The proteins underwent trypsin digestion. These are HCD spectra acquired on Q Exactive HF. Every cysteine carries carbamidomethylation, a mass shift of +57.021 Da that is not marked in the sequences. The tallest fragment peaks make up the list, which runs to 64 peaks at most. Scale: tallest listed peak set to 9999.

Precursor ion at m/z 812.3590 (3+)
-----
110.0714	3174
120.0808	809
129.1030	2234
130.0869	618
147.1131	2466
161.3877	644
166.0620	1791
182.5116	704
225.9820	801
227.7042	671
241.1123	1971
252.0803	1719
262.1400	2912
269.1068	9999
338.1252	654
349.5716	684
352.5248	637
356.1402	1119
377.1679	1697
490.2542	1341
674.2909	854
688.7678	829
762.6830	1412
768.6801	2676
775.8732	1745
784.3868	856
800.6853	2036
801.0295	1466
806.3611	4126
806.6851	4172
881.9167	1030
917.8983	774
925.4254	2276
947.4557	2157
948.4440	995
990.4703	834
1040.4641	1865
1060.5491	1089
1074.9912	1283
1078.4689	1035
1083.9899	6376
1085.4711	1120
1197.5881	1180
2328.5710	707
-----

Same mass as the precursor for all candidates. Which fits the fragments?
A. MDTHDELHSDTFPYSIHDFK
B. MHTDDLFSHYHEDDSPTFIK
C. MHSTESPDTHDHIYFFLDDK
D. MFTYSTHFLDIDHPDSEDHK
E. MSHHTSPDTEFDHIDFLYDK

Answer C: MHSTESPDTHDHIYFFLDDK.

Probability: 0.99
Marked peaks: 147.1131 is y1 | 262.1400 is y2 | 377.1679 is y3 | 490.2542 is y4 | 784.3868 is y6 | 947.4557 is y7 | 1060.5491 is y8 | 1197.5881 is y9 | 775.8732 is y12(2+) | 881.9167 is y14(2+) | 925.4254 is y15(2+) | 1040.4641 is y17(2+) | 1083.9899 is y18(2+) | 768.6801 is y19(3+) | 269.1068 is b2 | 356.1402 is b3 | 129.1030 is y1-H2O | 130.0869 is y1-NH3 | 1074.9912 is y18-H2O(2+) | 338.1252 is b3-H2O | 1078.4689 is b18-H2O(2+) | 241.1123 is a2 | 806.3611 is precursor-H2O(3+) | 806.6851 is precursor-NH3(3+) | 110.0714 is H immonium | 120.0808 is F immonium